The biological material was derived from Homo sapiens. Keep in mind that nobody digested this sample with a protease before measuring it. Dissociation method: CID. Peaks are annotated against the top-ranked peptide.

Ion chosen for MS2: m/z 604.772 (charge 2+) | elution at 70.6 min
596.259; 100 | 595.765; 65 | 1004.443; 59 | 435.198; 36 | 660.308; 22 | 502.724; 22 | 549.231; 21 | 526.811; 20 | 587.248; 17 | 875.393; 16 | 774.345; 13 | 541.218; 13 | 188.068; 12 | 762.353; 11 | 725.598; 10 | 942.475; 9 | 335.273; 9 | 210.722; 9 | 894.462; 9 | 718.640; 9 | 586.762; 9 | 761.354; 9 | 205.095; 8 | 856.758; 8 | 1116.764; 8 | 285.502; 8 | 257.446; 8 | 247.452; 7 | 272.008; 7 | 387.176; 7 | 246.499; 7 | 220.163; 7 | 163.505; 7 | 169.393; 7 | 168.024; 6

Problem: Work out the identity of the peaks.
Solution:
mz,ion
205.10,y(1)
435.20,b(3)
502.72,b(8)++
549.23,y(4)
595.77,p-H2O++
596.26,p-NH3++
660.31,b(5)
761.35,b(6)
774.35,y(6)
875.39,b(7)
1004.44,b(8)

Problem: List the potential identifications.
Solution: RYDPQTNEW (secure, 99%)